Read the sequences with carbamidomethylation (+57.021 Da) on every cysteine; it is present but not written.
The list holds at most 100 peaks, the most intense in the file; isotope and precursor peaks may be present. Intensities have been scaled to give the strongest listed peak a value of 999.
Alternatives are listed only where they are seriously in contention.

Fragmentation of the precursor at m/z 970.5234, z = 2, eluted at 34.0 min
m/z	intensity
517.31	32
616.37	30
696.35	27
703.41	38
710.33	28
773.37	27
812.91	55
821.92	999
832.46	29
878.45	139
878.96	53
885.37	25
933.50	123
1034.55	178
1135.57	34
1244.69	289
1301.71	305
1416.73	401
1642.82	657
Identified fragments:
517.31	y4
616.37	y5
696.35	b7
703.41	y6
812.91	y15-H2O²⁺
821.92	y15²⁺
832.46	y7
878.45	y16²⁺
933.50	y8
1034.55	y9
1244.69	y11
1301.71	y12
1416.73	y13
1642.82	y15
Call: AILPEN[+0.9840]GPLTTESVTIQR - 99%
PTMs: deamidation on N6; Elemental formula: C84H142N22O30; Calculated mass: 1939.0262 Da; Error: +3.1 ppm; Explained intensity: 95%; Residues the ladder does not order: A1-I2, P4-E5, P8-L9, T15-R18

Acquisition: Species: Arabidopsis thaliana. Sample details: material: rosette leaf, StrepTactin affinity eluate. The proteins underwent trypsin digestion. Note that the instrument was Q Exactive.